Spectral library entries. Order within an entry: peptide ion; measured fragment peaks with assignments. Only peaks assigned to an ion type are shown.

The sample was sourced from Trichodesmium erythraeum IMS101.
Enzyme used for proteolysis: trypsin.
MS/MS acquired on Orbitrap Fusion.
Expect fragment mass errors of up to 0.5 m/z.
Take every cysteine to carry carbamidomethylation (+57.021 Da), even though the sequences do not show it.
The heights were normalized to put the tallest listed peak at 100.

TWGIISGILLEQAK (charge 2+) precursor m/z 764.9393
129.1	18	y1-H2O
159.1	12	W immonium
201.1	11	y2-NH3
218.1	8	y2
260.2	60	a2
288.1	59	b2
328.2	14	y3-H2O
329.2	20	y3-NH3
345.2	100	b3
430.3	26	a4
440.2	15	b4-H2O
457.2	15	y4-H2O
458.2	18	b4
475.2	31	y4
588.3	31	y5
589.3	16	y5 iso1
701.4	36	y6
814.5	9	y7
871.5	28	y8
872.6	14	y8 iso1
958.5	53	y9
959.5	23	y9 iso1
1071.6	58	y10
1072.6	31	y10 iso1
1241.7	34	y12
1242.7	20	y12 iso1
Probability: 0.99

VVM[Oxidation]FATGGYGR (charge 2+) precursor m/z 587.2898
158.0	12	y1-NH3
171.1	33	a2
175.1	18	y1
199.1	19	b2
255.2	12	y5^2
346.1	23	b3
452.1	12	y4
493.2	13	b4
509.3	20	y5
592.3	14	y6-H2O
610.3	64	y6
611.3	11	y6 iso1
681.3	43	y7
682.3	19	y7 iso1
811.4	13	y8-NH3
828.4	100	y8
829.4	31	y8 iso1
975.4	21	y9
Probability: 0.99

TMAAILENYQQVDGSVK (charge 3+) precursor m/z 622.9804
129.0	23	y1-H2O
136.1	100	Y immonium
147.0	29	y1
205.1	61	a2
233.1	62	b2
304.2	59	b3
372.2	18	y4-H2O
373.2	28	y4-NH3
375.2	27	b4
390.2	59	y4
470.2	30	b5-H2O
488.2	20	b5
505.2	61	y5
573.3	21	a6
586.3	19	y6-H2O
601.3	19	b6
604.3	79	y6
605.3	28	y6 iso1
712.3	27	b7-H2O
714.3	44	y7-H2O
715.3	60	y7-NH3
716.4	19	y7-NH3 iso1
732.4	80	y7
733.3	26	y7 iso1
860.4	45	y8
861.5	20	y8 iso1
1023.5	25	y9
1024.4	19	y9 iso1
1137.5	19	y10
Probability: 0.99